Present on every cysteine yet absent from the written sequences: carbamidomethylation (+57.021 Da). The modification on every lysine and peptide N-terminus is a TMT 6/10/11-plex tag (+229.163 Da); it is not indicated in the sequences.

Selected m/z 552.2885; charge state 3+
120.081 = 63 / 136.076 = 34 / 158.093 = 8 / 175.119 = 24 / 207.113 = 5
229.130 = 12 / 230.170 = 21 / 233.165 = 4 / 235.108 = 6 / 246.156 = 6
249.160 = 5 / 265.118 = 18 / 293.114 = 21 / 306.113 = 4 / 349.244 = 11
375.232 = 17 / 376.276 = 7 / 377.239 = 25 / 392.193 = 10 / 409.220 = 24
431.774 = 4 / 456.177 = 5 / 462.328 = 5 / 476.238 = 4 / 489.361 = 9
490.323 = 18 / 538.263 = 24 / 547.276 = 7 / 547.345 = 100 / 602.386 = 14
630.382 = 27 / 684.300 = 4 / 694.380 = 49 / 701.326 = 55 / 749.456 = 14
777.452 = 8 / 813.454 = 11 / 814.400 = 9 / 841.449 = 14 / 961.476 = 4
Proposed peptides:
* FLGM(ox)FLYEYAR, 0.99
Elemental formula: C77[13C]4H116N15[15N]O19S
Calculated mass: 1653.8428 Da
Matched intensity: 86%
Bonds covered: 10 of 10
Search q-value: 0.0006
From protein: Albumin (ALB, P02768)
Location: 350-360
Measured neutral mass: 1653.844 Da
Specificity: one end was not made by the enzyme
Labelled peaks:
  175.12 y1
  246.16 y2
  409.22 y3
  538.26 y4
  701.33 y5
  961.48 y7
  377.24 b1
  490.32 b2
  547.35 b3
  694.38 b4
  841.45 b5
  158.09 y1-NH3
  229.13 y2-NH3
  392.19 y3-NH3
  684.30 y5-NH3
  630.38 b4-CH4SO
  777.45 b5-CH4SO
  349.24 a1
  462.33 a2
  813.45 a5
  207.11 int. YA-CO
  235.11 int. YA
  265.12 int. YE-CO
  293.11 int. YE
  456.18 int. YEY
  120.08 imm(F)
  136.08 imm(Y)
  230.17 cleaved tag

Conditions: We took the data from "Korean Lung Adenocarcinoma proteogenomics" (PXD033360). Origin (species): Homo sapiens. The sample: material: lung tissue; clinical group: never-smoker lung adenocarcinoma without EGFR or ALK alteration; extract: tryptic peptides, high-pH reversed-phase fraction, global proteome; fraction: 3. The protease here was trypsin. Spectra from Q Exactive, fragmentation method HCD.